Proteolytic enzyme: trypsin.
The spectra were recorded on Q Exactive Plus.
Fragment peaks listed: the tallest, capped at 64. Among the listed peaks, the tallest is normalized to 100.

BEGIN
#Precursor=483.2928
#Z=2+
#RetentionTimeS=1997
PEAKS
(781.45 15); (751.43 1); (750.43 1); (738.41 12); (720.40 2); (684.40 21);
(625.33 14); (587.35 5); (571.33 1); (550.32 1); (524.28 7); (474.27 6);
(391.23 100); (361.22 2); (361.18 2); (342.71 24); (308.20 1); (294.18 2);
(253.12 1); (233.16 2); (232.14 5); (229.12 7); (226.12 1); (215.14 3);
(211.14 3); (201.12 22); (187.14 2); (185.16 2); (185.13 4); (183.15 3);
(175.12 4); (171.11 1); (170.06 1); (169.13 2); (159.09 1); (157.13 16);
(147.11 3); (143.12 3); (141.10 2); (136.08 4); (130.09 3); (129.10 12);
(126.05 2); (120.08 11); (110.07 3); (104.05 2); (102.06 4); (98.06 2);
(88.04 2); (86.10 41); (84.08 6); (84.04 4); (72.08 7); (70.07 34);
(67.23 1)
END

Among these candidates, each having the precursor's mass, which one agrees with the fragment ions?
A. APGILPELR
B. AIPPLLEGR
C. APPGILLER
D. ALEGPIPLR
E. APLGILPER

Answer: B

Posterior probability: 99%
Ions assigned:
70.07	imm(P)
84.04	imm(E-H2O)
86.10	imm(L/I)
102.06	imm(E)
157.13	a2
175.12	y1
183.15	internal IP-CO
185.13	b2
211.14	internal IP
232.14	y2
294.18	y5²⁺
308.20	internal IPP
342.71	y6²⁺
361.18	y3
361.22	b4-H2O
391.23	y7²⁺
474.27	y4
550.32	internal PPLLE
587.35	y5
684.40	y6
781.45	y7